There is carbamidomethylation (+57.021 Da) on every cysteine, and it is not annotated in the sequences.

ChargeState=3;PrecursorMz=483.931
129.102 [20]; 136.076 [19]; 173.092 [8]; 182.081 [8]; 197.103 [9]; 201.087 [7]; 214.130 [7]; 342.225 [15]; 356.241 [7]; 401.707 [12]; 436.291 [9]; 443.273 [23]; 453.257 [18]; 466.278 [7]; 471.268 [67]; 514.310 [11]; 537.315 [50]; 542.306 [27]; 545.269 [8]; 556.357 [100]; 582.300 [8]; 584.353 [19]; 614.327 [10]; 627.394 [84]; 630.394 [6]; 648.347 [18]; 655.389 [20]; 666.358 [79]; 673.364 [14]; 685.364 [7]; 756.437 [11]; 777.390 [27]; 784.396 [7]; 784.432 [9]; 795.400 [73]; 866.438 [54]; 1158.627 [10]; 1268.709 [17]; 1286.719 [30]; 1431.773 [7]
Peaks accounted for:
182.081,y1
466.278,y3
537.315,y4
666.358,y5
795.400,y6
866.438,y7
214.130,b2
342.225,b3
471.268,b4
584.353,b5
655.389,b6
784.432,b7
1268.709,b11
648.347,y5-H2O
777.390,y6-H2O
197.103,b2-NH3
453.257,b4-H2O
443.273,a4
556.357,a5
627.394,a6
756.437,a7
173.092,internal-AE-CO
201.087,internal-AE
356.241,internal-ARK
136.076,imm(Y)
Proposed peptides:
1. GRKEIAEEARKY, probability 99%
Monoisotopic mass: 1448.7736 Da; Share of listed intensity explained: 80%; Bonds covered: 9 of 11; Protein match: Probable aconitate hydratase, mitochondrial (aco-2, P34455); Residues: 308-319; Taxon: Caenorhabditis elegans; Precursor neutral mass: 1448.771 Da; Termini: one end was not made by the enzyme; Order not shown by the fragments: G1-R2, R10-K11

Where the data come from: Sampled organism(s): Caenorhabditis elegans. Proteins were proteolysed with chymotrypsin.